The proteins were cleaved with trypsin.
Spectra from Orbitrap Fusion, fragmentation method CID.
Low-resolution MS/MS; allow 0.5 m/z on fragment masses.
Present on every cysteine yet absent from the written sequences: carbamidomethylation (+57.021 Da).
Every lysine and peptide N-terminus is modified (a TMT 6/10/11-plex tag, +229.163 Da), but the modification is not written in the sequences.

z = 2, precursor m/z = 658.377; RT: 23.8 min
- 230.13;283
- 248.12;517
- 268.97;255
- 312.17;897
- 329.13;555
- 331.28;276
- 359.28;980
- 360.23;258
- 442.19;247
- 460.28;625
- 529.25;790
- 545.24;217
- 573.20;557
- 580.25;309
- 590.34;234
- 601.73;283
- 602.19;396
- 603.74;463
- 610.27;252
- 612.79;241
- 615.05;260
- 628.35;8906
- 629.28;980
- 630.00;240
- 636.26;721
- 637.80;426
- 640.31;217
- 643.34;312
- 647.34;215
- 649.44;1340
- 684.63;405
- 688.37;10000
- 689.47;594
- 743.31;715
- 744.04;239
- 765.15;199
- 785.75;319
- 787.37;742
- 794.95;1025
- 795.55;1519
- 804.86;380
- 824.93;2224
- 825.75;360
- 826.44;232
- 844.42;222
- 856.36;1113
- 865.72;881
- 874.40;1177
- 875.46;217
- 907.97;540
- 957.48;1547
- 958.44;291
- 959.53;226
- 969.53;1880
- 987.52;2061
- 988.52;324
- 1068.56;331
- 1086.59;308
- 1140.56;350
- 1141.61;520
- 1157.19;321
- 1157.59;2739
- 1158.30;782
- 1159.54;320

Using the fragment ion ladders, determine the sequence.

Charge 2+ and m/z 658.377 put the neutral mass of the precursor at 1314.739 Da.

y series, C-terminal residue first, counted from water plus a proton (19.018):
y 329.13: +310.11 = a gap that fits F + Y, or M(+15.99) + Y (order open)
y 529.25: +200.12 = a gap that fits A + E, or L/I + S, or T + V (order open)
y 628.35: +99.10 = V
y 743.31: +114.96 = D
y 957.48: +214.17 = a gap that fits D + V, or L/I + T (order open)
Difference between MH+ and the last y ion: 358.27 = E with the terminal +229.16

b ladder as read from the N-terminus, with a proton (1.007) as the base:
b1 359.28: +358.27 = E with the terminal +229.16
b2 460.28: +101.00 = T
b3 573.20: +112.92 = L/I
b4 688.37: +115.17 = D
b5 787.37: +99.00 = V
b6 874.40: +87.03 = S
b7 987.52: +113.12 = L/I
b9 1141.61: +154.09 = a gap that fits G + P (order open)
Spacing between the final b ion and MH+ minus water: 156.13 = R

These steps get as far as ETLDVSL<gap 154.09>R, leaving the gaps open. L stands for leucine or isoleucine, which have the same mass.

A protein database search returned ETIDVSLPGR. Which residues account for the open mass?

- PG: calculated 154.074, observed 154.09
Its calculated mass is 1314.735 Da, and the precursor gives 1314.739.

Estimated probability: 99%
Interpreted peaks: b4 = 688.37; y6 = 628.35; b7 = 987.52; b7-H2O = 969.53; y9 = 957.48; precursor-H2O++ = 649.44; b6 = 874.40; y8 or b6-H2O = 856.36; y6 isotope = 629.28; b1 = 359.28; y3-NH3 = 312.17; y5 = 529.25; b5 = 787.37; y7 = 743.31; b2 = 460.28; b4 isotope = 689.47; b3 = 573.20; y3 = 329.13; b9 = 1141.61; b7 isotope = 988.52; y9 isotope = 958.44; a1 = 331.28; b1 isotope = 360.23; y6-H2O = 610.27; a3 = 545.24; b6 isotope = 875.46